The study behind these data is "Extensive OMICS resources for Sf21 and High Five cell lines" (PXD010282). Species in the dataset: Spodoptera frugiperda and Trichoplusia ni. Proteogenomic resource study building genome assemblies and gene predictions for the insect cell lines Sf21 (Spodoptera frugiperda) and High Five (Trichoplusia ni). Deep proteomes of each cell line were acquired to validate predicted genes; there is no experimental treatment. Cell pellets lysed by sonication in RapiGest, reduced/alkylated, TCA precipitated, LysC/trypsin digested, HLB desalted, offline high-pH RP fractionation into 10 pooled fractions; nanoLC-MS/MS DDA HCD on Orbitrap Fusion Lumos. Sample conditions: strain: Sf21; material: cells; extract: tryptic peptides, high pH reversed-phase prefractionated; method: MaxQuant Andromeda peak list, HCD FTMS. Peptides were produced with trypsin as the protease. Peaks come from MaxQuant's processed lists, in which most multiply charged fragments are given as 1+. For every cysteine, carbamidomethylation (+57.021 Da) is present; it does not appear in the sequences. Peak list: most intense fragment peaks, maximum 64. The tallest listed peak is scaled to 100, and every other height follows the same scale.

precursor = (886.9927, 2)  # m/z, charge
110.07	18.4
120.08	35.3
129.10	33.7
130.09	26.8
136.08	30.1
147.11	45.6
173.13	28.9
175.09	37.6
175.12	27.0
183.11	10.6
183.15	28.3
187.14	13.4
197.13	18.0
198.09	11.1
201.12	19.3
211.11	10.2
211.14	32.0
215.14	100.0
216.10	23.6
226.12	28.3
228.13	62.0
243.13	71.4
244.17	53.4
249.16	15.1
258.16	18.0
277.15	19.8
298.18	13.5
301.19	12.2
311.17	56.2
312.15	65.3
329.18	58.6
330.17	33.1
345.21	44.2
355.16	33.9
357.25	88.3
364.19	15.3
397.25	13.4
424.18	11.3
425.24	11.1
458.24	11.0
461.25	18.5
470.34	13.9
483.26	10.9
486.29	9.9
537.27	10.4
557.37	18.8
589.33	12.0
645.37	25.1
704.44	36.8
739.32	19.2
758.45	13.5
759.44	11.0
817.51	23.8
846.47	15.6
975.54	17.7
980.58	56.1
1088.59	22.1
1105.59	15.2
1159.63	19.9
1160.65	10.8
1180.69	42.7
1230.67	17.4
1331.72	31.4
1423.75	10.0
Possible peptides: {"LNTLTAAIESGLLMTPK": 0.99}
Precursor error: -2.6 ppm; Explained intensity: 35%; Residues the ladder does not order: L1-N2, I8-E9, G11-L12, L13-M14
Annotated peaks: b(3)-NH3 = 312.15; b(2) = 228.13; b(3) = 329.18; b(3)-H2O = 311.17; y(2) = 244.17; y(1) = 147.11; y(3) = 345.21; y(1)-H2O = 129.10; y(13) = 1331.72; y(1)-NH3 = 130.09; y(10) = 1088.59; y(11) = 1159.63; y(12) = 1230.67; y(8) = 846.47; a(3) = 301.19; y(5) = 589.33; b(4)-NH3 = 425.24; y(4)-H2O = 458.24; y(7) = 759.44; b(2)-NH3 = 211.11